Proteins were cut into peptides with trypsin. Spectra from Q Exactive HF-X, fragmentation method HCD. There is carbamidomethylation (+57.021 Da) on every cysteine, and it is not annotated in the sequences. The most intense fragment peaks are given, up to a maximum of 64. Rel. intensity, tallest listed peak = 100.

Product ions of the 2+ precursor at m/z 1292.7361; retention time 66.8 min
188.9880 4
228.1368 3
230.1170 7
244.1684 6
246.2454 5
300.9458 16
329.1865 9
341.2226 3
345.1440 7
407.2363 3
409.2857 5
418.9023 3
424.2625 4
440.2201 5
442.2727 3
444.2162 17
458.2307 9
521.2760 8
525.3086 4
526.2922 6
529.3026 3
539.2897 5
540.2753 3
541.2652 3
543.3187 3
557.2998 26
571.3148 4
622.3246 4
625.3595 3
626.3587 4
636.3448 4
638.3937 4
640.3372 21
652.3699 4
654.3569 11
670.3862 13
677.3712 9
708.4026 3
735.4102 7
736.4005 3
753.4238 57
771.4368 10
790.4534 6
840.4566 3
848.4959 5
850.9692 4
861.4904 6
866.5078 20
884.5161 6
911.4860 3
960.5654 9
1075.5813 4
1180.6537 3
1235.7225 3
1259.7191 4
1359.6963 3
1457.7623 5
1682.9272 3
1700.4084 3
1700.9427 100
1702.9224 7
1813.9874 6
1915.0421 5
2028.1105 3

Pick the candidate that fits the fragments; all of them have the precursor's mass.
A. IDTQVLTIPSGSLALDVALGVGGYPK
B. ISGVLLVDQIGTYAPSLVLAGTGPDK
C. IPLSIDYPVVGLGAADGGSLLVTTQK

Choose A, IDTQVLTIPSGSLALDVALGVGGYPK. Matched b and y fragment ions: 17 for A, 0 for B and 0 for C.

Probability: 99%
Ion assignments: 244.17 (y2), 407.24 (y3), 521.28 (y5), 677.37 (y7), 790.45 (y8), 861.49 (y9), 960.57 (y10), 1075.58 (y11), 1259.72 (y13), 1700.94 (y18), 850.97 (y18++), 1915.04 (y20), 458.23 (b4), 557.30 (b5), 670.39 (b6), 771.44 (b7), 884.52 (b8), 1682.93 (y18-H2O), 440.22 (b4-H2O), 539.29 (b5-H2O), 540.28 (b5-NH3), 652.37 (b6-H2O), 753.42 (b7-H2O), 866.51 (b8-H2O), 529.30 (a5), 228.14 (int QV), 230.12 (int TQ), 329.19 (int TQV), 341.22 (int QVL), 345.14 (int DTQ), 442.27 (int TQVL), 444.22 (int DTQV)